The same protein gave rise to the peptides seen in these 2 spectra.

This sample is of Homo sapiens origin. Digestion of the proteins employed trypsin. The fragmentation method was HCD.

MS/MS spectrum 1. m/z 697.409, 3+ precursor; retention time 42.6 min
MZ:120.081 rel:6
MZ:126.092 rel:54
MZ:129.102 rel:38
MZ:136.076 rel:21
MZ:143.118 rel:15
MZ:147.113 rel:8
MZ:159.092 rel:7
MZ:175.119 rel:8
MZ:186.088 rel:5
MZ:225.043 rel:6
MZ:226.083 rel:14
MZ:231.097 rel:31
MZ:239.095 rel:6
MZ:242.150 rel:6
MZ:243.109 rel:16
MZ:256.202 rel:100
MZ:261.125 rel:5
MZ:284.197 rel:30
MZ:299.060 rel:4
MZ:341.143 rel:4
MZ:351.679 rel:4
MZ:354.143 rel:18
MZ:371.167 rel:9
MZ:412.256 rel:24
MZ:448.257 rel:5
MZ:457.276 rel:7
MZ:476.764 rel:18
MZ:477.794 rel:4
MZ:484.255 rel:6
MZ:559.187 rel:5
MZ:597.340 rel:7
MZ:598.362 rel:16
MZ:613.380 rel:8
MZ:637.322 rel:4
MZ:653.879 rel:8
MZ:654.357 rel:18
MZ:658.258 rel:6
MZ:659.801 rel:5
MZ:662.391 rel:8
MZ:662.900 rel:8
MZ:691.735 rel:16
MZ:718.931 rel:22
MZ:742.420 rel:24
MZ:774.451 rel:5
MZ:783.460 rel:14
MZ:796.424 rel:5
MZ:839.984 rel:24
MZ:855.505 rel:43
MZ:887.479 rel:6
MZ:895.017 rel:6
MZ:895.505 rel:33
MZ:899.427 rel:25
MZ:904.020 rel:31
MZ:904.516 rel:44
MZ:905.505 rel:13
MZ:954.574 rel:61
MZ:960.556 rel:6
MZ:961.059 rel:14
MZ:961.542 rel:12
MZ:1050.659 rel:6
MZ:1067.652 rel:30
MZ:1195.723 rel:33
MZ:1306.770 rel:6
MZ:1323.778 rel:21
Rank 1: (ac)-KLQNQLQGAIVIERPNVK (0.98)
Matched peaks:
y(1)-H2O	129.102
a(1)	143.118
y(1)	147.113
internal QG	186.088
internal LQ	242.150
internal QN	243.109
a(2)	256.202
b(2)	284.197
internal QNQ	371.167
b(3)	412.256
b(7)^2+	448.257
y(4)	457.276
b(8)^2+	476.764
y(8)^2+	477.794
internal LQNQ	484.255
y(11)^2+	598.362
y(5)	613.380
y(12)-NH3^2+	653.879
b(5)	654.357
y(12)^2+	662.391
parent-NH3^3+	691.735
y(13)^2+	718.931
y(6)	742.420
y(14)-NH3^2+	774.451
y(15)^2+	839.984
y(7)	855.505
b(7)	895.505
y(16)^2+	904.020
y(16)^2+ iso1	904.516
y(8)	954.574
y(17)^2+	960.556
y(9)	1067.652
y(11)	1195.723
y(12)	1323.778

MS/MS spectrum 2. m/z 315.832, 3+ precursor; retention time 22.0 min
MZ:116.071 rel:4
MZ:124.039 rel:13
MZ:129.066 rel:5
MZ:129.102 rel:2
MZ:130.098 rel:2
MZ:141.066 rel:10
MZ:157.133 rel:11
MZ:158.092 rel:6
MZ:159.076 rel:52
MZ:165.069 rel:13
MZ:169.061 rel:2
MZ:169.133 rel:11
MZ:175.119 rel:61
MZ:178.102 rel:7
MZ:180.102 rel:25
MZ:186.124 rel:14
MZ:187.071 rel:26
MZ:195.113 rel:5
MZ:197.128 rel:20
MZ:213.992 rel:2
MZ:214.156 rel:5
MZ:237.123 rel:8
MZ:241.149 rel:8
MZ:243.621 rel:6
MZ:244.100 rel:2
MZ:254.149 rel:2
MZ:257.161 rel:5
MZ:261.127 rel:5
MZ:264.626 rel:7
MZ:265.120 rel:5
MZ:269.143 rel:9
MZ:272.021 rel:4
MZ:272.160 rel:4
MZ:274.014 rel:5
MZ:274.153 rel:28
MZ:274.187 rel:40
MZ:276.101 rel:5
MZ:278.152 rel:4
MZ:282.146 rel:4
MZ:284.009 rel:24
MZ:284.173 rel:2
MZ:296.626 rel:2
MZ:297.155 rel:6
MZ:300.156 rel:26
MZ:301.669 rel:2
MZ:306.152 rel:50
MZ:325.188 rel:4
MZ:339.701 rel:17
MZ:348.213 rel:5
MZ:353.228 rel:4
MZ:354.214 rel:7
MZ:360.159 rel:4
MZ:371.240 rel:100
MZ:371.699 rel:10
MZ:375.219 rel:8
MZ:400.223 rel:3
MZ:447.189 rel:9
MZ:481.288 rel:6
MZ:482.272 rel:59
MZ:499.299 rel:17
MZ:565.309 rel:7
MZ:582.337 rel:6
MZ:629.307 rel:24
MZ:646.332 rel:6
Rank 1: DALM(ox)QPVR (0.99)
Matched peaks:
y(1)-NH3	158.092
a(2)	159.076
b(2)-H2O	169.061
internal PV-CO	169.133
y(1)	175.119
y(3)^2+	186.124
b(2)	187.071
internal PV	197.128
y(2)-NH3	257.161
internal LM(ox)	261.127
a(3)	272.160
y(2)	274.187
internal M(ox)Q	276.101
b(3)-H2O	282.146
b(3)	300.156
internal QPV	325.188
y(3)-H2O	353.228
y(3)-NH3	354.214
y(3)	371.240
y(6)-NH3^2+	371.699
b(4)	447.189
y(4)-H2O	481.288
y(4)-NH3	482.272
y(4)	499.299
y(5)-CH4SO	582.337
y(5)-NH3	629.307
y(5)	646.332

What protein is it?
Vacuolar protein sorting-associated protein 4B (VPS4B, O75351).

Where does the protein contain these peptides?
KLQNQLQGAIVIERPNVK (115-132), DALMQPVR (347-354).

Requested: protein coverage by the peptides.
6%, that is 26 of 444 residues.